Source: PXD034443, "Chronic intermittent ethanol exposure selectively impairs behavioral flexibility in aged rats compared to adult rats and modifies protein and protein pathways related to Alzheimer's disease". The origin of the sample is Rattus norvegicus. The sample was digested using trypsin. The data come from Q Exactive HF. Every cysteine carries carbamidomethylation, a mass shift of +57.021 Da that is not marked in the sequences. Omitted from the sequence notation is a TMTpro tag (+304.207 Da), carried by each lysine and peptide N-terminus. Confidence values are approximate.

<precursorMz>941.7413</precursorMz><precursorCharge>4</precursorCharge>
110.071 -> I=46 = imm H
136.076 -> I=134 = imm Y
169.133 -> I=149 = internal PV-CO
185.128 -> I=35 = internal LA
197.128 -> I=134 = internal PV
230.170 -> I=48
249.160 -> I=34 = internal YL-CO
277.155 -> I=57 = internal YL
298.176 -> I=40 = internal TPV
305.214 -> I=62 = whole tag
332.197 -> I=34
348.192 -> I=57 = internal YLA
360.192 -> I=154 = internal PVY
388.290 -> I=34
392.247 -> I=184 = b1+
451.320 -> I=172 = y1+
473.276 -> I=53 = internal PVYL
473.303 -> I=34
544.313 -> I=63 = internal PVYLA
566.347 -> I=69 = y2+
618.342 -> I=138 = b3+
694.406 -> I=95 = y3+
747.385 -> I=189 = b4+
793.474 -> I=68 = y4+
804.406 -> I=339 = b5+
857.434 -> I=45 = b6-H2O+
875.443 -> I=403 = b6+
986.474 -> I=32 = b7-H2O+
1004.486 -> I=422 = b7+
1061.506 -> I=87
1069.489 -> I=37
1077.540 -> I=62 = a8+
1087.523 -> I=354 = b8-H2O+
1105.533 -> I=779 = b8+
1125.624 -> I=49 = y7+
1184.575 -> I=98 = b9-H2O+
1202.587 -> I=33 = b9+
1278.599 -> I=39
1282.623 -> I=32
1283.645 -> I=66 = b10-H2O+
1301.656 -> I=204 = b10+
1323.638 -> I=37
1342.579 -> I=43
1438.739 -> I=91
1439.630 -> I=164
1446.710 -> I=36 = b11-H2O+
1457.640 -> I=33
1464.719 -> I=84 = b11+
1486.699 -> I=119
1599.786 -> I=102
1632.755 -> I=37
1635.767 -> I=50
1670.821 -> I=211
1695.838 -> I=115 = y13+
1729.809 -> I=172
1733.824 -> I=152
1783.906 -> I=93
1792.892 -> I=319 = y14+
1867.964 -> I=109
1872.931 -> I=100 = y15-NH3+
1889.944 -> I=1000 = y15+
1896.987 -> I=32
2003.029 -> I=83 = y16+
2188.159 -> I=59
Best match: SPEEGAETPVYLALLPPGAEGPHGQFVQDK with a sodium ion in place of a proton (+21.982 Da) (unlocalised)
Est. probability: 0.90